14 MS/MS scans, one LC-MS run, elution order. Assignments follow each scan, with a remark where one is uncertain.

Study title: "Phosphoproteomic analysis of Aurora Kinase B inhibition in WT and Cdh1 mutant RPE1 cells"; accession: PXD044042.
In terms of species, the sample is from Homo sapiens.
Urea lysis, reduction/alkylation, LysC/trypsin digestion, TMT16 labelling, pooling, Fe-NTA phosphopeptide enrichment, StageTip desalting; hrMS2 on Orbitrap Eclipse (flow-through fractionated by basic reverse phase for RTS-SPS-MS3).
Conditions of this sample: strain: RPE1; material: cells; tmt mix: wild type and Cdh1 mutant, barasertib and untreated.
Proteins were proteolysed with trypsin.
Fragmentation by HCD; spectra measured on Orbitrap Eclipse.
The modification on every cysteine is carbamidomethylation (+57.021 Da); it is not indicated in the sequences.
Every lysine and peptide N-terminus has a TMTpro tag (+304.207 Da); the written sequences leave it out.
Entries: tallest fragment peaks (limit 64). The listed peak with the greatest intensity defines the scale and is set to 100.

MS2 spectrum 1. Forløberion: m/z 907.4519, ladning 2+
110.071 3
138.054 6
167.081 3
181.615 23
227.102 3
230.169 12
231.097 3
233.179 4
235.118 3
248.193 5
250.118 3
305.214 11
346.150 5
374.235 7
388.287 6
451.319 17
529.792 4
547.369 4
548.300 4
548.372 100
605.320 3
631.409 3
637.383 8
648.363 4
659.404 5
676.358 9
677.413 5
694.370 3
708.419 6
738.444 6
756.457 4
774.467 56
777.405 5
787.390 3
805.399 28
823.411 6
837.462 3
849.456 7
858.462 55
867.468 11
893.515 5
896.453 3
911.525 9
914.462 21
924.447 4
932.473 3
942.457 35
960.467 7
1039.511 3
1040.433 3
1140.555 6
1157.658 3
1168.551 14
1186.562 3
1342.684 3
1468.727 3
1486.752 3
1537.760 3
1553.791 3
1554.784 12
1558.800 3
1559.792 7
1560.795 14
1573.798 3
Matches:
1. S(ph)SSGAEHPEPK (high, 95%)
Elemental formula: C62[13C]14H123N16[15N]4O28P; Matched intensity: 60%; Protein: Ras-associated and pleckstrin homology domains-containing protein 1 (RAPH1, Q70E73); Residues whose order the peaks leave open: S2-E6
Fragment matches: [(110.071, "immonium H"), (227.102, "int PE"), (235.118, "int HP"), (305.214, "whole tag"), (451.319, "y1+"), (548.300, "b3-H3PO4+"), (548.372, "y2+"), (605.320, "b4-H3PO4+"), (659.404, "y3-H2O+"), (676.358, "b5-H3PO4+"), (677.413, "y3+"), (756.457, "y4-H2O+"), (774.467, "y4+"), (805.399, "b6-H3PO4+"), (858.462, "parent-H3PO4++"), (893.515, "y5-H2O+"), (911.525, "y5+"), (942.457, "b7-H3PO4+"), (1039.511, "b8-H3PO4+"), (1040.433, "b7+"), (1168.551, "b9-H3PO4+"), (1342.684, "y10+")]

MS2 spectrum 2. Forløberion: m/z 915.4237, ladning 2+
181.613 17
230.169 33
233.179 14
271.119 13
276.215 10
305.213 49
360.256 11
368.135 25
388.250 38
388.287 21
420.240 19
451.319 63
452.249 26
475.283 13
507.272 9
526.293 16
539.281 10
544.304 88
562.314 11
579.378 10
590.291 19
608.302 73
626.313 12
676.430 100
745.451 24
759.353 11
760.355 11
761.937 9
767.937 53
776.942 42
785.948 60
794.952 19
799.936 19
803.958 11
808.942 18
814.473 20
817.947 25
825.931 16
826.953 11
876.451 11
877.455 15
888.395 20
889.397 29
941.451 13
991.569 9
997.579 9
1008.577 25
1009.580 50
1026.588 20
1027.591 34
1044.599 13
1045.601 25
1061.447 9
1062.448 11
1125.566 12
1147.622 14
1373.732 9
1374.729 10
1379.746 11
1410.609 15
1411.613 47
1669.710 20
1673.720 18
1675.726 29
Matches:
1. M(ox)SS(ph)PPSS(ph)PQK (high, 85%)
2. M(ox)SSPPS(ph)S(ph)PQK (very low, 10%)
Same sequence; the site is what is uncertain.
Elemental formula: C59[13C]14H124N14[15N]4O29P2S; Matched intensity: 25%; Protein: Fibronectin type-III domain-containing protein 3A (FNDC3A, Q9Y2H6); Residues whose order the peaks leave open: S3-S7
Fragment matches, taking the likeliest candidate: [(305.213, "whole tag"), (451.319, "y1+"), (452.249, "b1+"), (475.283, "b2-CH4SO+"), (539.281, "b2+"), (579.378, "y2+"), (608.302, "b3-H3PO4+"), (676.430, "y3+"), (745.451, "y4-H3PO4+"), (1026.588, "y7-H3PO4+")]

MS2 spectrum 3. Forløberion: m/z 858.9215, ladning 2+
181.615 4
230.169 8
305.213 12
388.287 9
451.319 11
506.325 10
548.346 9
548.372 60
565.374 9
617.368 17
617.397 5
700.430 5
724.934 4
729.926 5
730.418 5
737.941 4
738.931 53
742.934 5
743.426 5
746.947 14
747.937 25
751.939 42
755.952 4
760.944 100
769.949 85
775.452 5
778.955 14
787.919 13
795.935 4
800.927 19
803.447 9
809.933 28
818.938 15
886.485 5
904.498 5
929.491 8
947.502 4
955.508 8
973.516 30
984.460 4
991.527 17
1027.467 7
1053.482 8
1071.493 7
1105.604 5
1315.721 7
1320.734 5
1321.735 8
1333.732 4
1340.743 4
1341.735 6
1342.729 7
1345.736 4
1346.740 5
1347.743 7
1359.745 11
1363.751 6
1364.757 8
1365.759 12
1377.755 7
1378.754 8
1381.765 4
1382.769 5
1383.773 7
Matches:
1. SRS(ph)WTS(ph)PK (moderate, 80%)
2. SRSWT(ph)S(ph)PK (very low, 10%)
3. S(ph)RSWTS(ph)PK (very low, 5%)
Same sequence; the site is what is uncertain.
Protein: Serine/arginine-rich splicing factor 10 (SRSF10, O75494)
Fragment matches, taking the likeliest candidate: [(305.213, "whole tag"), (451.319, "y1+"), (548.346, "b2+"), (548.372, "y2+"), (617.368, "b3-H3PO4+"), (617.397, "y3-H3PO4+"), (803.447, "b4-H3PO4+"), (809.933, "parent-H3PO4++"), (904.498, "b5-H3PO4+"), (984.460, "b5-H2O+"), (1071.493, "b6-H3PO4+")]

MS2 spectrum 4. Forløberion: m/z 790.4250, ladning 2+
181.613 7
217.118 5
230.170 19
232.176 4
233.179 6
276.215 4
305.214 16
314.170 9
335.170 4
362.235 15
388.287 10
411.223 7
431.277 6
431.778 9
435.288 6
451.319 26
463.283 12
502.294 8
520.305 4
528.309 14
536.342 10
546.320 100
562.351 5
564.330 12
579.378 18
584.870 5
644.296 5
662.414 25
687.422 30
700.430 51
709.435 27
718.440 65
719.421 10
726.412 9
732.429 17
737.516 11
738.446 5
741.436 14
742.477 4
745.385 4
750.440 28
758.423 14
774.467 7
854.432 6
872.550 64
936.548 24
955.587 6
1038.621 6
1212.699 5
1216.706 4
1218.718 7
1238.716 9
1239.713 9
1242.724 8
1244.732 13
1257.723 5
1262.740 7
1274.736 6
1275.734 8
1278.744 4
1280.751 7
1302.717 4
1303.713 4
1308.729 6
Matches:
1. GTT(ph)PLM(ox)QK (very high, 99%)
Elemental formula: C53[13C]14H117N12[15N]4O22PS; Matched intensity: 41%; Protein: Isoform 1AC of Catenin delta-1 (CTNND1, O60716-3); Residues whose order the peaks leave open: P4-L5
Fragment matches: [(305.214, "whole tag"), (362.235, "b1+"), (435.288, "a2+"), (451.319, "y1+"), (463.283, "b2+"), (546.320, "b3-H3PO4+"), (562.351, "y2-NH3+"), (579.378, "y2+"), (644.296, "b3+"), (662.414, "y3-CH4SO+"), (726.412, "y3+"), (741.436, "parent-H3PO4++"), (758.423, "parent-CH4SO++"), (854.432, "b5+"), (872.550, "y5-CH4SO+"), (936.548, "y5+")]

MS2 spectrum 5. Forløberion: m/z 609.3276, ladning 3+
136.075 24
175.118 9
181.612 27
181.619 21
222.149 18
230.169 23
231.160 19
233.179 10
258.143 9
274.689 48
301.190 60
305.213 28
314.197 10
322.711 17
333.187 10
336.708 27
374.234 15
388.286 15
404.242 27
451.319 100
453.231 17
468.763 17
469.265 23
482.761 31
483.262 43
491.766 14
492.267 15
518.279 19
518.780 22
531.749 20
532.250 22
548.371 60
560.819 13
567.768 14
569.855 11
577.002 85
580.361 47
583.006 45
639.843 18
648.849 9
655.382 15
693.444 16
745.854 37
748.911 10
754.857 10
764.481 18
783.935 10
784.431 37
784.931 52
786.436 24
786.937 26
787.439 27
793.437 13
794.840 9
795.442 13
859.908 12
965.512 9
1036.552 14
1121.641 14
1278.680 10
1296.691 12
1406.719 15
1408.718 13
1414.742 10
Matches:
1. RAS(ph)AYEALEK (very high, 99%)
Elemental formula: C65[13C]14H131N16[15N]4O26P; Matched intensity: 32%; Protein: Mitochondrial import receptor subunit TOM34 (TOMM34, Q15785); Residues whose order the peaks leave open: A2-E6
Fragment matches: [(136.075, "immonium Y"), (231.160, "b1++"), (301.190, "b3-H3PO4++"), (305.213, "whole tag"), (336.708, "b4-H3PO4++"), (374.234, "y4-NH3++"), (451.319, "y1+"), (482.761, "b6-H3PO4++"), (518.279, "b7-H3PO4++"), (518.780, "b7-H3PO4++ iso1"), (531.749, "b6++"), (532.250, "b6++ iso1"), (580.361, "y2+"), (693.444, "y3+"), (764.481, "y4+")]

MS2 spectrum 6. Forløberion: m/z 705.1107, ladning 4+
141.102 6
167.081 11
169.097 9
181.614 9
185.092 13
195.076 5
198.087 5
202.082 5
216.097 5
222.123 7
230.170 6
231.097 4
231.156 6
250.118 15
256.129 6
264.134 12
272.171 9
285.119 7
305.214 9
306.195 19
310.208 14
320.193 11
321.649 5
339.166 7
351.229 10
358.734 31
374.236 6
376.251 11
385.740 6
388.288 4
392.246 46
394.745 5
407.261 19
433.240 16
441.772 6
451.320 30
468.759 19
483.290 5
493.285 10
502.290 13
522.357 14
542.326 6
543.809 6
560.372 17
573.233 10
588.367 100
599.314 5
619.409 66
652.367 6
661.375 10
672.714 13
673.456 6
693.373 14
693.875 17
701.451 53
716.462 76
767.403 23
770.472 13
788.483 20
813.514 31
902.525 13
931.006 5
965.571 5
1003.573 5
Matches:
1. SPVLSNTTTEPASTM(ox)S(ph)PPPAK (high, 90%)
Elemental formula: C106[13C]14H200N25[15N]4O43PS; Matched intensity: 65%; Protein: Ubiquitin carboxyl-terminal hydrolase 36 (USP36, Q9P275); Residues whose order the peaks leave open: P2-V3, T8-S16
Fragment matches: [(141.102, "int PA-CO"), (169.097, "int PA"), (198.087, "int NT-H2O"), (202.082, "int SN"), (216.097, "int NT"), (231.097, "int TE"), (256.129, "int PAS"), (305.214, "whole tag"), (310.208, "y3++"), (358.734, "y4++"), (392.246, "b1+"), (407.261, "y5++"), (441.772, "y6-H3PO4++"), (451.320, "y1+"), (522.357, "y2+"), (560.372, "a3+"), (588.367, "b3+"), (619.409, "y3+"), (673.456, "a4+"), (693.373, "y11-H3PO4++"), (693.875, "y11-H3PO4++ iso1"), (701.451, "b4+"), (716.462, "y4+"), (770.472, "b5-H2O+"), (788.483, "b5+"), (813.514, "y5+"), (902.525, "b6+"), (1003.573, "b7+")]

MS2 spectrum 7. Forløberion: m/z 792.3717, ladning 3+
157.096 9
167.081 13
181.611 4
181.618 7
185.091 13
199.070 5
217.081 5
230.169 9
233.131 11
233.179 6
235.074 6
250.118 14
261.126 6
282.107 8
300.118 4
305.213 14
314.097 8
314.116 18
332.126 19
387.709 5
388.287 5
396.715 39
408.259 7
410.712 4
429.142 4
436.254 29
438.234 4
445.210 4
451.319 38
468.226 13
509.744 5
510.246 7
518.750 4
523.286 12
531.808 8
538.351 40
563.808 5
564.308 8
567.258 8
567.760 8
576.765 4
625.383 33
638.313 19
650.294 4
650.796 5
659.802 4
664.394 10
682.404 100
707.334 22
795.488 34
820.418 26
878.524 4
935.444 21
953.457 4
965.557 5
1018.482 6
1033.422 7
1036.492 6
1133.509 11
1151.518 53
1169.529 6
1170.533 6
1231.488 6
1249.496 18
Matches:
1. MSDS(ph)LDTDPSM(ox)LGSSK (very high, 99%)
Elemental formula: C82[13C]14H162N19[15N]4O39PS2; Matched intensity: 75%; Protein: Ras-related protein Rab-3B (RAB3B, P20337); Residues whose order the peaks leave open: S4-D6, T7-D8, P9-M11
Fragment matches: [(157.096, "int PS-CO"), (167.081, "int PS-H2O"), (185.091, "int PS"), (199.070, "int DT-H2O"), (217.081, "int DT"), (233.131, "int M(ox)L-CO"), (235.074, "int SM(ox)"), (261.126, "int M(ox)L"), (282.107, "int DPS-H2O"), (300.118, "int DPS"), (305.213, "whole tag"), (314.116, "int PSM(ox)-H2O"), (332.126, "int PSM(ox)"), (408.259, "a1+"), (436.254, "b1+"), (445.210, "int PSM(ox)L"), (451.319, "y1+"), (523.286, "b2+"), (531.808, "y8-CH4SO++"), (538.351, "y2+"), (563.808, "y8++"), (625.383, "y3+"), (638.313, "b3+"), (664.394, "y4-H2O+"), (682.404, "y4+"), (707.334, "b4-H3PO4+"), (795.488, "y5+"), (820.418, "b5-H3PO4+"), (878.524, "y6-CH4SO+"), (935.444, "b6-H3PO4+"), (965.557, "y7-CH4SO+"), (1033.422, "b6+"), (1036.492, "b7-H3PO4+"), (1151.518, "b8-H3PO4+"), (1231.488, "b8-H2O+"), (1249.496, "b8+")]

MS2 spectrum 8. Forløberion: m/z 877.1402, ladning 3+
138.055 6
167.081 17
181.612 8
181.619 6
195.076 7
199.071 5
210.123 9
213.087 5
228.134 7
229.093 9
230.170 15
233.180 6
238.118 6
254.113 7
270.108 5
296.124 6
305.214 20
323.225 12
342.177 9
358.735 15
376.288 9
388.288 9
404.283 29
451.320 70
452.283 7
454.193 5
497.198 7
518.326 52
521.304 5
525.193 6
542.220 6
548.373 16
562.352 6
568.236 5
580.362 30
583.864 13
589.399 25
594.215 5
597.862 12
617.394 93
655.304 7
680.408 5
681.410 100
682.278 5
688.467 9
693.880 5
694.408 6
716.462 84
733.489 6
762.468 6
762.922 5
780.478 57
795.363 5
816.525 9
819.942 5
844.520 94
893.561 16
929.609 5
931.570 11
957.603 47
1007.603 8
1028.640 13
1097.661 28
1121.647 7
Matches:
1. VNVVQLAS(ph)PSENNLVTEK (very high, 98%)
Elemental formula: C99[13C]14H192N25[15N]4O39P; Matched intensity: 75%; Protein: Dystonin (DST, Q03001); Residues whose order the peaks leave open: S8-E11
Fragment matches: [(228.134, "int VQ"), (229.093, "int NN"), (305.214, "whole tag"), (342.177, "int NNL"), (376.288, "a1+"), (404.283, "b1+"), (451.320, "y1+"), (518.326, "b2+"), (542.220, "int PSENN"), (562.352, "y2-H2O+"), (580.362, "y2+"), (589.399, "a3+"), (617.394, "b3+"), (655.304, "int PSENNL"), (681.410, "y3+"), (688.467, "a4+"), (716.462, "b4+"), (762.468, "y4-H2O+"), (780.478, "y4+"), (816.525, "a5+"), (844.520, "b5+"), (893.561, "y5+"), (929.609, "a6+"), (957.603, "b6+"), (1007.603, "y6+"), (1028.640, "b7+"), (1097.661, "b8-H3PO4+"), (1121.647, "y7+")]

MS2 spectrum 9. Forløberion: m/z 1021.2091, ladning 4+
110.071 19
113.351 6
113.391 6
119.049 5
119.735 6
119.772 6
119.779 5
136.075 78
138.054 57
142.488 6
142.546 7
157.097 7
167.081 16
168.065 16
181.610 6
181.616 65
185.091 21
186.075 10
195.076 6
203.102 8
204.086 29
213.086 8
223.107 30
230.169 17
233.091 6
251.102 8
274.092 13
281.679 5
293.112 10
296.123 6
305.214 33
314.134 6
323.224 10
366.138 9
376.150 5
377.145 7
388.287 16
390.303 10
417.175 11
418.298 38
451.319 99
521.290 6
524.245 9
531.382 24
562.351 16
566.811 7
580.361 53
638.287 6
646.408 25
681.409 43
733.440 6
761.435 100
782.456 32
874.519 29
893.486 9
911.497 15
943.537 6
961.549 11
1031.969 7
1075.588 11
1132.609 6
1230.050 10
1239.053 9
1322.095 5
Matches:
1. LLDDISNGYDDSEDGGHTLGDPSYS(ph)YETTEK (very low, 30%)
2. LLDDISNGYDDSEDGGHTLGDPS(ph)YSYETTEK (very low, 15%)
3. LLDDISNGYDDS(ph)EDGGHTLGDPSYSYETTEK (very low, 15%)
4. LLDDISNGYDDSEDGGHT(ph)LGDPSYSYETTEK (very low, 10%)
Same sequence; the site is what is uncertain.
Fragment matches, taking the likeliest candidate: [(110.071, "immonium H"), (136.075, "immonium Y"), (157.097, "int PS-CO"), (167.081, "int PS-H2O"), (185.091, "int PS"), (203.102, "int TT"), (213.086, "int DP"), (223.107, "int SY-CO"), (233.091, "int SY-H2O"), (251.102, "int SY"), (281.679, "y2-H2O++"), (293.112, "int YE"), (305.214, "whole tag"), (390.303, "a1+"), (418.298, "b1+"), (451.319, "y1+"), (531.382, "b2+"), (562.351, "y2-H2O+"), (580.361, "y2+"), (646.408, "b3+"), (681.409, "y3+"), (733.440, "a4+"), (761.435, "b4+"), (782.456, "y4+"), (874.519, "b5+"), (893.486, "y5-H2O+"), (911.497, "y5+"), (943.537, "b6-H2O+"), (961.549, "b6+"), (1075.588, "b7+"), (1132.609, "b8+"), (1230.050, "y20-H3PO4++"), (1239.053, "b21-NH3++")]

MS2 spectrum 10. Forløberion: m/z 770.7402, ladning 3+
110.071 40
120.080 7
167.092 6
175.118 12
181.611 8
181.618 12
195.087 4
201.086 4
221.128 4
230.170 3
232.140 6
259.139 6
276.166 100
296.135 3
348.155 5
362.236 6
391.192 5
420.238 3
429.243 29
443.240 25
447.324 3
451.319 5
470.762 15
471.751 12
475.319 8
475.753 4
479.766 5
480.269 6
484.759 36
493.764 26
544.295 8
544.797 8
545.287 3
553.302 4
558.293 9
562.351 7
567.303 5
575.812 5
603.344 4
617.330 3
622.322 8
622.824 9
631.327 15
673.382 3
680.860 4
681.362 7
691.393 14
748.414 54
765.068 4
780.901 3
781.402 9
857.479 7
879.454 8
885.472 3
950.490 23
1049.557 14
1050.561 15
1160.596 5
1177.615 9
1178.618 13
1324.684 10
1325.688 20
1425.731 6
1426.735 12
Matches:
1. GLSEGHTFQVAEFIVDTR (very high, 99%)
Elemental formula: C97[13C]7H161N25[15N]2O32; Matched intensity: 74%; Protein: Filamin-C (FLNC, Q14315); Residues whose order the peaks leave open: I14-V15
Fragment matches: [(110.071, "immonium H"), (120.080, "immonium F"), (167.092, "int GH-CO"), (175.118, "y1+"), (195.087, "int GH"), (201.086, "int AE"), (259.139, "y2-NH3+"), (276.166, "y2+"), (296.135, "int GHT"), (348.155, "int AEF"), (362.236, "b1+"), (391.192, "y3+"), (443.240, "b6++"), (447.324, "a2+"), (475.319, "b2+"), (475.753, "y8++"), (484.759, "b7-H2O++"), (493.764, "b7++"), (558.293, "b8-H2O++"), (562.351, "b3+"), (567.303, "b8++"), (603.344, "y5+"), (622.322, "b9-H2O++"), (622.824, "b9-H2O++ iso1"), (631.327, "b9++"), (673.382, "b4-H2O+"), (680.860, "b10++"), (681.362, "b10++ iso1"), (691.393, "b4+"), (748.414, "b5+"), (765.068, "parent-NH3+++"), (780.901, "b12++"), (857.479, "a6+"), (879.454, "y7+"), (885.472, "b6+"), (950.490, "y8+"), (1049.557, "y9+"), (1050.561, "y9+ iso1"), (1160.596, "y10-NH3+"), (1177.615, "y10+"), (1324.684, "y11+"), (1425.731, "y12+")]

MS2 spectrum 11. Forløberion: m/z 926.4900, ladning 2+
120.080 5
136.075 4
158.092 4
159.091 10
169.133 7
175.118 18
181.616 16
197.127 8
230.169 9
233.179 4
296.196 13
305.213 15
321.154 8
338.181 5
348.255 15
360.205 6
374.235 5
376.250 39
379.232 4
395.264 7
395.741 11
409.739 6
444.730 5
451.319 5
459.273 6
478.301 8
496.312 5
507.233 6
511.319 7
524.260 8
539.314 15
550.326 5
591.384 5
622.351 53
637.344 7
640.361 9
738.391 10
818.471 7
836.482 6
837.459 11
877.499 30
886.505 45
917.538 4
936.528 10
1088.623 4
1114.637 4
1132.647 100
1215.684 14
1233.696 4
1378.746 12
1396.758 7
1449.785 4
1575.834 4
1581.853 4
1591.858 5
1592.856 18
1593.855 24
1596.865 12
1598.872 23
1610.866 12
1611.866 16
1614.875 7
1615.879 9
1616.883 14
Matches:
1. AYT(ph)PVVVTLWYR (very high, 99%)
Elemental formula: C80[13C]7H132N17[15N]2O23P; Matched intensity: 58%; Protein: Cyclin-dependent kinase 11B (CDK11B, P21127); Residues whose order the peaks leave open: P4-V5
Fragment matches: [(136.075, "immonium Y"), (158.092, "y1-NH3+"), (159.091, "immonium W"), (169.133, "int PV-CO"), (175.118, "y1+"), (197.127, "int PV"), (296.196, "int PVV"), (305.213, "whole tag"), (321.154, "y2-NH3+"), (338.181, "y2+"), (348.255, "a1+"), (376.250, "b1+"), (395.264, "int PVVV"), (496.312, "int PVVVT"), (507.233, "y3-NH3+"), (511.319, "a2+"), (524.260, "y3+"), (539.314, "b2+"), (622.351, "b3-H3PO4+"), (637.344, "y4+"), (738.391, "y5+"), (818.471, "b5-H3PO4+"), (837.459, "y6+"), (877.499, "parent-H3PO4++"), (917.538, "b6-H3PO4+"), (936.528, "y7+"), (1114.637, "y9-H2O+"), (1132.647, "y9+"), (1215.684, "y10-H3PO4+"), (1378.746, "y11-H3PO4+")]

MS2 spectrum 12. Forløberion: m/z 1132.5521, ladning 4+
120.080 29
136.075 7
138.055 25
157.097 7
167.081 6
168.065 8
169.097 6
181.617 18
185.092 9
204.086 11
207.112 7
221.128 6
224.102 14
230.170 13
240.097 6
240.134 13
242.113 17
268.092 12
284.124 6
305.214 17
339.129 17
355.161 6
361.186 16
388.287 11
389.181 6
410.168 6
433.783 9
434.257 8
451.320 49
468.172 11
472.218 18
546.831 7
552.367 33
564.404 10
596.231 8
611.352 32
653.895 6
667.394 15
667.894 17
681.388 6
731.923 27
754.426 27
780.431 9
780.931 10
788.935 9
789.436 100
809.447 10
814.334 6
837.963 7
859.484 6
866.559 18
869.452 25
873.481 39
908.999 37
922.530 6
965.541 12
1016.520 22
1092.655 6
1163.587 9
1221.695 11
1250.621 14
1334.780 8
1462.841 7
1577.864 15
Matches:
1. EKPEEIQDPAALTSDAEQPS(ph)GFTFSFFDSDTK (very low, 35%)
2. EKPEEIQDPAALTS(ph)DAEQPSGFTFSFFDSDTK (very low, 35%)
3. EKPEEIQDPAALTSDAEQPSGFT(ph)FSFFDSDTK (very low, 15%)
4. EKPEEIQDPAALT(ph)SDAEQPSGFTFSFFDSDTK (very low, 10%)
Same sequence; the site is what is uncertain.
Protein: Nucleolar protein 8 (NOL8, Q76FK4)
Fragment matches, taking the likeliest candidate: [(120.080, "immonium F"), (169.097, "int PA"), (240.134, "int PAA"), (284.124, "int DPA"), (305.214, "whole tag"), (355.161, "int EQP"), (410.168, "int FFD"), (433.783, "b2++"), (434.257, "b1+"), (451.320, "y1+"), (546.831, "b4++"), (552.367, "y2+"), (611.352, "b5++"), (667.394, "y3+"), (667.894, "b6++"), (731.923, "b7++"), (754.426, "y4+"), (780.431, "b8-H2O++"), (780.931, "b8-H2O++ iso1"), (789.436, "b8++"), (837.963, "b9++"), (866.559, "b2+"), (869.452, "y5+"), (873.481, "b10++"), (908.999, "b11++"), (965.541, "b12++"), (1016.520, "y6+"), (1092.655, "b4+"), (1163.587, "y7+"), (1221.695, "b5+"), (1250.621, "y8+"), (1334.780, "b6+"), (1462.841, "b7+"), (1577.864, "b8+")]

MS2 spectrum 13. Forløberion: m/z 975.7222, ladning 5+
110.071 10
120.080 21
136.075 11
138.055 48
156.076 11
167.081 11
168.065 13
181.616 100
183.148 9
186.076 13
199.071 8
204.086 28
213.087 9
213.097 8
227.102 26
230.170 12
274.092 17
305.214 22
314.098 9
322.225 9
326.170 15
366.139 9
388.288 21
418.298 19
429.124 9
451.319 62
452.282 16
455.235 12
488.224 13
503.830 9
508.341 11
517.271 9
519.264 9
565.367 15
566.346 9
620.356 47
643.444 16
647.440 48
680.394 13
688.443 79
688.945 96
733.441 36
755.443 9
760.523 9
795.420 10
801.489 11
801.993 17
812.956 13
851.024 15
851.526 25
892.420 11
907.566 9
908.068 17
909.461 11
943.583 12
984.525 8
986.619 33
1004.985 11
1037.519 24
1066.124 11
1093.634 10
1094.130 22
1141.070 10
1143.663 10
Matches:
1. LSDIPLKPEVLAEDGVVLDSEDEVDS(ph)AVQHPELPVK (low, 45%)
2. LSDIPLKPEVLAEDGVVLDS(ph)EDEVDSAVQHPELPVK (low, 45%)
Same sequence; the site is what is uncertain.
Protein: Testis-expressed protein 2 (TEX2, Q8IWB9)
Fragment matches, taking the likeliest candidate: [(110.071, "immonium H"), (305.214, "whole tag"), (326.170, "int DIP"), (418.298, "b1+"), (451.319, "y1+"), (620.356, "b3+"), (643.444, "int PLK"), (647.440, "y3+"), (688.443, "b7++"), (688.945, "b7++ iso1"), (733.441, "b4+"), (760.523, "y4+"), (801.489, "b9++"), (801.993, "b9++ iso1"), (851.024, "b10++"), (851.526, "b10++ iso1"), (907.566, "b11++"), (908.068, "b11++ iso1"), (943.583, "b6+"), (986.619, "y6+"), (1093.634, "b15++"), (1094.130, "b15++ iso1")]

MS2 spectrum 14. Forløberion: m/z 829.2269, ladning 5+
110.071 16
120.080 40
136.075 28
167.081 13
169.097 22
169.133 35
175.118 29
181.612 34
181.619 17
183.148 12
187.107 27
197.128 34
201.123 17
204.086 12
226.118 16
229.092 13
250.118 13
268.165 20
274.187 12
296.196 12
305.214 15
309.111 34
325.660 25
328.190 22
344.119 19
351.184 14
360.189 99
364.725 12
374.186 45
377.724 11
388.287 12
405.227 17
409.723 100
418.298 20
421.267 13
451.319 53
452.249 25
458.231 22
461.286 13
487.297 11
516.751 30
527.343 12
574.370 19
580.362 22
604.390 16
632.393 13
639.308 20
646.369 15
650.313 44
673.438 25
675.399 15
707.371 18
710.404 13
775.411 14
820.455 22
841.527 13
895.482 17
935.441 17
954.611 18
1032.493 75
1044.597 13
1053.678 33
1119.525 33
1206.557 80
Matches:
1. M(ox)ES(ph)PVSTPAVLPIHLLVPVVNNDISSPCEQIMVR (high, 90%)
Elemental formula: C172[13C]7H299N44[15N]2O57PS3; Matched intensity: 34%; Protein: Zinc finger protein 609 (ZNF609, O15014); Residues whose order the peaks leave open: E2-I24, Q30-I31
Fragment matches: [(110.071, "immonium H"), (175.118, "y1+"), (268.165, "int PAV"), (274.187, "y2+"), (296.196, "int VPV"), (305.214, "whole tag"), (344.119, "int NND"), (405.227, "y3+"), (452.249, "b1+"), (461.286, "int LPIH"), (516.751, "y8++"), (574.370, "int PIHLL"), (639.308, "int PVVNND"), (646.369, "y5+"), (650.313, "b3-H3PO4+"), (673.438, "int PIHLLV"), (775.411, "y6+"), (935.441, "y7+"), (1032.493, "y8+"), (1119.525, "y9+"), (1206.557, "y10+")]